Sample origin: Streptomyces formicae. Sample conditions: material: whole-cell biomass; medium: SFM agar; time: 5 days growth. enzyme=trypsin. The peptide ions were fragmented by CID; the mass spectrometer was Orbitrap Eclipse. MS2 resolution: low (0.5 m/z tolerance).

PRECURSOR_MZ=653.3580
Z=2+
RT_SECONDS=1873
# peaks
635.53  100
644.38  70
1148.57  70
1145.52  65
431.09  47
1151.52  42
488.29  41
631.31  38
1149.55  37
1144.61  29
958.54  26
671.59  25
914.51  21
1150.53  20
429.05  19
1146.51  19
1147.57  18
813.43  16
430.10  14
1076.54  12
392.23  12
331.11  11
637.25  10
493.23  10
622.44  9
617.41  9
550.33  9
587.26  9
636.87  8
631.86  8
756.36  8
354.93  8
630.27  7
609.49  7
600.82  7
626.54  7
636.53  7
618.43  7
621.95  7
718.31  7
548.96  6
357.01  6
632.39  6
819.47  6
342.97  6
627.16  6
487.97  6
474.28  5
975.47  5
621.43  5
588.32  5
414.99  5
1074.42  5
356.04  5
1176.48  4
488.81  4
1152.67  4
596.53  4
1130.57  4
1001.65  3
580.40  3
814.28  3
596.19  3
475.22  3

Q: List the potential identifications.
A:
1) (tmtpro)-STGPATRPTGG	0.99

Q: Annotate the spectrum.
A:
mz,ion
331.11,y4
392.23,b1
488.29,b7++
493.23,b2
550.33,b3
644.38,precursor-H2O++
718.31,b5
756.36,y8
813.43,y9
814.28,y9 isotope
819.47,b6
914.51,y10
958.54,b7-NH3
975.47,b7

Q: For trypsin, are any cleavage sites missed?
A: The peptide contains none.

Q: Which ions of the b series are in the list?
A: b1, b2, b3, b5, b6 and b7.

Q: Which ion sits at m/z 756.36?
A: m/z 756.36 is due to y8, that is, the last 8 residues (PATRPTGG), charge 1+.

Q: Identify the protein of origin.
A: Archaeal seryl-tRNA synthetase-related sequence (KY5_4562, A0A291QCR6), residues 364 to 374.